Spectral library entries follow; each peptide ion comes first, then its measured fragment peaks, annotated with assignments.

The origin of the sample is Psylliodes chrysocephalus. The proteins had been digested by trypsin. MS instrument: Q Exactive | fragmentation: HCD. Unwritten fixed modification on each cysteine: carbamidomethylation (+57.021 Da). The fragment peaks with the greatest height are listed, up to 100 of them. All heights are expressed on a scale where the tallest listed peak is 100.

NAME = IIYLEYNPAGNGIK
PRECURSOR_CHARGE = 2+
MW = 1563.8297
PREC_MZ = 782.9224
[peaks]
110.072  9; 120.081  15; 129.103  9 "y1-H2O"; 130.086  4 "y1-NH3"; 136.076  54 "imm Y"; 147.113  11 "y1"; 157.097  6; 159.091  9
173.128  4; 175.119  11; 185.166  8; 187.071  6; 199.180  100 "a2"; 200.103  5; 201.124  7; 209.103  4
213.159  8; 215.139  6 "internal-LE-CO"; 216.097  4; 223.108  8; 227.175  92 "b2"; 228.135  11; 232.074  4; 233.165  8
243.134  14 "internal-LE"; 244.092  4; 246.156  8; 249.098  4; 249.160  48 "internal-IY-CO"; 261.160  4; 267.108  8; 272.170  4
274.121  11; 277.154  41 "internal-IY"; 286.139  12; 299.170  9; 317.219  6 "y3"; 320.134  4; 321.122  10; 322.153  6
338.146  13; 345.158  4; 345.216  12; 350.148  18; 356.216  4; 390.238  64 "b3"; 406.197  26 "internal-YLE"; 431.260  5 "y4"
433.219  5; 434.205  5; 451.231  10; 455.242  7; 462.233  8; 463.231  8; 475.327  6 "a4"; 485.213  4
488.282  17 "y5"; 491.284  4; 503.323  7 "b4"; 510.265  4 "internal-PAGNGI"; 519.283  14 "internal-IYLE"; 546.304  3; 556.251  4; 559.319  5 "y6"
564.316  8; 609.300  11; 617.341  4; 632.360  6 "b5"; 635.353  21; 639.348  9 "y7-NH3"; 641.326  6; 656.372  87 "y7"
669.334  15; 682.336  4; 711.379  5; 753.385  4 "y8-NH3"; 754.428  7; 761.373  5; 765.369  5; 770.417  36 "y8"
774.380  8; 795.359  22; 797.349  4; 804.380  6; 903.451  7; 916.441  5; 924.408  9; 933.479  63 "y9"
979.364  4; 985.398  4; 1044.506  8 "y10-H2O"; 1053.447  8; 1062.522  73 "y10"; 1114.482  4; 1115.495  4; 1175.603  40 "y11"
1179.482  6; 1303.501  5; 1321.640  4 "y12-NH3"; 1338.668  53 "y12"
//
Conf.: 99%

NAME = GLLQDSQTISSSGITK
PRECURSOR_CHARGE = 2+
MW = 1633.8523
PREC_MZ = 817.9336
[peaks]
120.081  52; 129.102  36 "y1-H2O"; 130.086  8 "y1-NH3"; 131.118  12; 136.076  21; 143.118  29 "a2"; 147.113  20 "y1"; 171.112  35 "b2"
175.119  18; 201.123  7; 212.103  6; 215.139  12; 216.099  27; 219.149  7; 223.155  14; 231.097  20
239.176  13; 242.150  53; 243.133  6; 244.093  22; 247.145  6; 248.114  17; 248.160  37 "y2"; 249.096  26
249.160  17; 251.148  11; 266.124  24; 277.156  15; 281.113  46; 284.196  44 "b3"; 301.224  13; 305.121  7
325.186  6; 357.175  32 "internal-LQD"; 376.175  7; 377.156  43; 389.252  11; 394.185  27; 402.216  6; 418.265  20 "y4"
454.230  15; 475.239  18; 476.232  22; 477.229  8; 493.249  8; 503.266  6; 504.278  7; 505.295  17 "y5"
568.272  15; 572.281  6; 592.330  17 "y6"; 627.778  16; 641.328  15; 658.817  7; 667.330  27 "y13-H2O^2"; 679.362  100 "y7"
712.370  16; 715.371  7; 724.370  19 "b7-H2O"; 732.872  6; 778.381  8; 792.447  41 "y8"; 799.394  6; 800.394  18
813.419  18; 814.420  20; 893.493  64 "y9"; 926.486  7; 927.506  12; 970.491  12; 970.979  6; 979.002  13
979.496  58; 1004.517  7 "y10-NH3"; 1021.564  23; 1022.542  13; 1028.545  16; 1039.463  8; 1043.496  14; 1080.522  6
1092.565  7; 1093.549  10; 1108.586  47 "y11"; 1128.590  15; 1129.604  23; 1130.587  13; 1138.523  7; 1205.601  6 "y12-H2O"
1223.613  88 "y12"; 1254.546  23; 1255.567  17; 1333.668  6 "y13-H2O"; 1334.634  15 "y13-NH3"; 1351.674  28 "y13"; 1353.630  17; 1356.666  7
1388.706  6; 1389.709  21; 1390.718  25; 1550.385  7
//
Conf.: 99%